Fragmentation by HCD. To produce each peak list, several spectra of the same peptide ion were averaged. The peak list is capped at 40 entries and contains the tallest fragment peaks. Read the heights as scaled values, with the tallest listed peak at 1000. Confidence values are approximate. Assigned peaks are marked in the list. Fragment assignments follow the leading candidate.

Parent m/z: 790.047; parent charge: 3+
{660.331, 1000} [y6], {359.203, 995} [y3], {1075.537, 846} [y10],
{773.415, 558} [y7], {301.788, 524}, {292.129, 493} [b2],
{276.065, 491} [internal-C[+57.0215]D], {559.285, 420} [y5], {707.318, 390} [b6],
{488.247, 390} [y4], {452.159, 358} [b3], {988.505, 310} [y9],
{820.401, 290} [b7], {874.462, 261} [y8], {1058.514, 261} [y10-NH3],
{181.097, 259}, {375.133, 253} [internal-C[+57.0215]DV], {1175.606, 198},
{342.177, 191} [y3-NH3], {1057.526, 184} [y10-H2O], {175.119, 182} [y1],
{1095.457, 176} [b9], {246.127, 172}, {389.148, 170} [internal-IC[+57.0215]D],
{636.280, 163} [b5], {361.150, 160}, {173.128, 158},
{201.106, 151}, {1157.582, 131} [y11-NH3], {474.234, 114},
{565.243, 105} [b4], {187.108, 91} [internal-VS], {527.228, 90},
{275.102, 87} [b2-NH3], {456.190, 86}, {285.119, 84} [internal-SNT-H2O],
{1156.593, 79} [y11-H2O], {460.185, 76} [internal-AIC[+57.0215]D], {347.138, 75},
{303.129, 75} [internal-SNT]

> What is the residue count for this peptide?
Number of residues: 21.

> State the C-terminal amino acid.
Arginine (R).

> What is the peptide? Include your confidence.
1. YQC[+57.0215]IAAIC[+57.0215]DVVSNTLTAEPSR, very strong, 99%